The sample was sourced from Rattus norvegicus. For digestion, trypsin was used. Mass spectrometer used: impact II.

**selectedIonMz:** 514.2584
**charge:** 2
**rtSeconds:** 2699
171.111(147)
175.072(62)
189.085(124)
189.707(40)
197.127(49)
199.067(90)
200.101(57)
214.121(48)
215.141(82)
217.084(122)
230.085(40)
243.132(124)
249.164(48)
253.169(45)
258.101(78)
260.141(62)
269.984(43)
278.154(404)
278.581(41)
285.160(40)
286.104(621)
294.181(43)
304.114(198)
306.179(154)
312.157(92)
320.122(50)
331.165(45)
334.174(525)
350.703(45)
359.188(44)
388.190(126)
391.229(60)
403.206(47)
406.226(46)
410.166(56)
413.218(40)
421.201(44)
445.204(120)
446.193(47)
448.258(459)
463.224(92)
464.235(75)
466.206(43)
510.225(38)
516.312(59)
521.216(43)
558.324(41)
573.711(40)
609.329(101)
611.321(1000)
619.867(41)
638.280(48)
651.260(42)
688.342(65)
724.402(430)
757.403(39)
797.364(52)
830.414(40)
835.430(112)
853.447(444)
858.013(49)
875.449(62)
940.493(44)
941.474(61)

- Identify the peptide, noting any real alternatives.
  SSEIYGLMK
Reliability: 99%
Alternatives: none in contention

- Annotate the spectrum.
  278.15 (y2); 448.26 (y4); 611.32 (y5); 724.40 (y6); 853.45 (y7); 940.49 (y8); 175.07 (b2); 304.11 (b3); 260.14 (y2-H2O); 835.43 (y7-H2O); 286.10 (b3-H2O); 171.11 (int. GL); 215.14 (int. EI-CO); 243.13 (int. EI); 334.17 (int. IYG)

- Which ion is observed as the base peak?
  The signal at m/z 611.321 corresponds to y5, namely the last 5 residues (YGLMK), charge 1+.

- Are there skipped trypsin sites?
  There are none.